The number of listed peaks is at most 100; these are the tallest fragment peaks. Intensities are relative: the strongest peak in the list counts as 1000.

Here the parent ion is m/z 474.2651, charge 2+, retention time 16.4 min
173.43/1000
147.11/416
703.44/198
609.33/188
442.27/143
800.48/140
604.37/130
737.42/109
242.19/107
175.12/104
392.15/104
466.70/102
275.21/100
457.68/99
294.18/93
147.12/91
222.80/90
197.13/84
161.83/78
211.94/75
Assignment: M[Oxidation]PVESLKK, probability 99%
Chemical formula: C41H74N10O13S; Matched intensity: 36%; Backbone bonds with an ion: 5 of 7; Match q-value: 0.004; Protein match: Anaerobic nitric oxide reductase flavorubredoxin (FlRd) (FlavoRb) (norV, Q18B19); Residues: 366-373
Assigned peaks: y1+ = 147.11; y2+ = 275.21; parent-CH4SO++ = 442.27; y5+ = 604.37; y6+ = 703.44; b7-CH4SO+ = 737.42; y7+ = 800.48

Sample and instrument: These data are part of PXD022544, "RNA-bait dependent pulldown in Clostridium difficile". Organism: Clostridioides difficile 630. The sample: strain: 630; material: cell lysate; extract: RNA-bait pull-down eluate (streptavidin beads). Proteins were subjected to digestion with trypsin. The instrument was Orbitrap Fusion, and the fragmentation method was HCD.